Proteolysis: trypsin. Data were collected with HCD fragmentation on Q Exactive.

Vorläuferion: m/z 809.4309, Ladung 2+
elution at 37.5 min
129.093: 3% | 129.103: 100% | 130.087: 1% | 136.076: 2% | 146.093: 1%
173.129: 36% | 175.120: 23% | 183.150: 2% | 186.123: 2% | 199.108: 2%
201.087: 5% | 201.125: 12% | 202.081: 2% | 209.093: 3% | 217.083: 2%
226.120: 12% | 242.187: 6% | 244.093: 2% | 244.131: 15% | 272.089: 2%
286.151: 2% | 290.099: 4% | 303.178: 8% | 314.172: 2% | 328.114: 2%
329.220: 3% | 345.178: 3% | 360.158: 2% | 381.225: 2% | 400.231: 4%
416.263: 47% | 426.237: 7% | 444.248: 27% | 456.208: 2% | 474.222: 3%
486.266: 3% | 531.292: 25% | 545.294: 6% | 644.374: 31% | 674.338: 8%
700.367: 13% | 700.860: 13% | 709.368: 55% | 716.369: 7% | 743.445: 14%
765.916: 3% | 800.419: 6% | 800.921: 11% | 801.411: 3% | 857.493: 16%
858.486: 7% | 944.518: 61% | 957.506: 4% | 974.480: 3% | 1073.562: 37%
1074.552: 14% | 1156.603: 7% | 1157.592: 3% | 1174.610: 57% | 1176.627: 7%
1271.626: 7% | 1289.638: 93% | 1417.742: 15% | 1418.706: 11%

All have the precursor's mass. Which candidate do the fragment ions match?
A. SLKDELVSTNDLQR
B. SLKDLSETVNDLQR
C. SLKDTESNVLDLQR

Which one? C, SLKDTESNVLDLQR. Matched ions (b and y): 12 for A, 13 for B and 20 for C.

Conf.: 99%
Ion assignments: 1289.638 -> y11; 944.518 -> y8; 1174.610 -> y10; 709.368 -> y12^2+; 416.263 -> y3; 1073.562 -> y9; 173.129 -> a2; 644.374 -> y5; 444.248 -> b4; 531.292 -> y4; 175.120 -> y1; 857.493 -> y7; 244.131 -> int KD; 1417.742 -> y12; 743.445 -> y6; 700.367 -> y12-H2O^2+; 700.860 -> y12-NH3^2+; 201.125 -> b2; 800.921 -> p-NH3^2+; 674.338 -> b6; 303.178 -> y2; 426.237 -> b4-H2O; 1271.626 -> y11-H2O; 1156.603 -> y10-H2O; 545.294 -> b5; 242.187 -> int LK; 800.419 -> p-H2O^2+; 345.178 -> int KDT; 1157.592 -> y10-NH3; 474.222 -> int KDTE; 765.916 -> y13^2+; 974.480 -> b9; 329.220 -> b3; 286.151 -> y2-NH3; 217.083 -> int DT; 202.081 -> int SN